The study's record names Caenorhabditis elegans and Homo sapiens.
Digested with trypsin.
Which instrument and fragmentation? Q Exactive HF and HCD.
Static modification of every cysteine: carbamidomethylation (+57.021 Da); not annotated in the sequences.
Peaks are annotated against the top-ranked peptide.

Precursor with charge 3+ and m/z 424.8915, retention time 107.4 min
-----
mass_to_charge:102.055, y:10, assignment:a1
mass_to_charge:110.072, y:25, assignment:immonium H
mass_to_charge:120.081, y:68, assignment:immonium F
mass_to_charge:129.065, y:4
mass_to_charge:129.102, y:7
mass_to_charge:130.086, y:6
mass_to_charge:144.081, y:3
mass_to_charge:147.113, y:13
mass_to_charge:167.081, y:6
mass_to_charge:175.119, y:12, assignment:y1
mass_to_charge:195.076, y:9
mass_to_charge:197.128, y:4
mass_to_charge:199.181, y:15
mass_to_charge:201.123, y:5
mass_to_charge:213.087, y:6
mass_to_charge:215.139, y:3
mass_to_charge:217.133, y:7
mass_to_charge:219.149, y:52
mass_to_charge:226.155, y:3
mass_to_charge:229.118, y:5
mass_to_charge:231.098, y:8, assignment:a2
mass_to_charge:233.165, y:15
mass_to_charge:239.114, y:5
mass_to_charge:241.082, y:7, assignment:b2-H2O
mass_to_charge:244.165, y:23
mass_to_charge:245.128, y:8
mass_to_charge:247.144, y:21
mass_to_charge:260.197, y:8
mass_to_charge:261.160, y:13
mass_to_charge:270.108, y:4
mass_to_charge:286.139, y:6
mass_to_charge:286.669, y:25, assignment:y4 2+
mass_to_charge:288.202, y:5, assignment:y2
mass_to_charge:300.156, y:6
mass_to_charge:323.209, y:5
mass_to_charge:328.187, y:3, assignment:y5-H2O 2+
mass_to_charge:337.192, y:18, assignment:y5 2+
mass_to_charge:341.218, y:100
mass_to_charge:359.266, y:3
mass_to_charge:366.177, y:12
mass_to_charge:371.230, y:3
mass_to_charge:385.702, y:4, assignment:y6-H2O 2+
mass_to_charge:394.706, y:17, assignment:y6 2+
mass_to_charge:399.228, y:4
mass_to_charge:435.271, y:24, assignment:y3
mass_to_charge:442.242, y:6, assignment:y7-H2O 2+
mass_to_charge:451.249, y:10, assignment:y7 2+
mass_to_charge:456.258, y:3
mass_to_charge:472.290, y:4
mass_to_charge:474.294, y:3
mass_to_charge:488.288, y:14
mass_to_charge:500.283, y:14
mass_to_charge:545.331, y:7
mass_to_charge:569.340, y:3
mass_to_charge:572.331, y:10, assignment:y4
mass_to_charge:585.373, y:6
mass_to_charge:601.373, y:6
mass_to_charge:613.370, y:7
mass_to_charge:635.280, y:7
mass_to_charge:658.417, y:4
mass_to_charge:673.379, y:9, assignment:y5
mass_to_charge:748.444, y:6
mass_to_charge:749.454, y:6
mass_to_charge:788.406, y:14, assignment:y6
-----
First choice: EELLDTHFLR (firm)
Molecular formula: C57H89N15O18
Explained intensity: 37%